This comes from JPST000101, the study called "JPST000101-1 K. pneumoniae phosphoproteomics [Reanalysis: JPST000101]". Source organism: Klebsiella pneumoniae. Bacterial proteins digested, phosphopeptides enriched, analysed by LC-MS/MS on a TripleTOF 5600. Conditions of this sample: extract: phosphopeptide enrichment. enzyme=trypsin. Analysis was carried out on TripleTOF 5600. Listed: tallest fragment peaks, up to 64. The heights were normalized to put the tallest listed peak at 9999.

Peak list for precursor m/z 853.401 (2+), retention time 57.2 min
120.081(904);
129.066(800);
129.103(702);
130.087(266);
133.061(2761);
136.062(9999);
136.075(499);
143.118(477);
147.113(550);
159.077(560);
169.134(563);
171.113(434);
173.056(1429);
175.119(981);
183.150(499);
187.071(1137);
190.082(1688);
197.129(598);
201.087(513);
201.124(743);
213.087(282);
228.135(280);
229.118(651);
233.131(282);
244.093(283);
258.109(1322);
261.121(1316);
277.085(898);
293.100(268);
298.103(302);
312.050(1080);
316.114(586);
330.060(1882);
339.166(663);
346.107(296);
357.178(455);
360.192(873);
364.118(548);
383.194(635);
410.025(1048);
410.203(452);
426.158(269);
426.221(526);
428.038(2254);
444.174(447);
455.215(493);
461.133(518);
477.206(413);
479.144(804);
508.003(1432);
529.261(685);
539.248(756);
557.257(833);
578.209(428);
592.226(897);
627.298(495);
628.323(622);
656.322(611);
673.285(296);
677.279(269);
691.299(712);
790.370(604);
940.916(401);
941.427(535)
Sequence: GAEEGIVVDSEM[+15.9949]LVAGN [very high, 99%]
PTMs: oxidation on M12; Elemental formula: C70H116N18O29S; Theoretical neutral mass: 1704.7876 Da; Explained intensity: 30%; Bond coverage: 9 of 16; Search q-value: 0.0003; Residues whose order the peaks leave open: G1-A2, E4-G5, V8-L13
Annotated peaks: 129.066 is b2, 133.061 is y1, 173.056 is y2-17, 190.082 is y2, 228.135 is internal VAG, 244.093 is y3-17, 258.109 is b3, 261.121 is y3, 298.103 is internal EEG-18, 316.114 is internal EEG, 346.107 is internal SEM[+15.9949]-18, 360.192 is y4, 364.118 is internal SEM[+15.9949], 426.158 is b5-18, 444.174 is b5, 479.144 is internal DSEM[+15.9949], 529.261 is a6, 539.248 is b6-18, 557.257 is b6, 656.322 is b7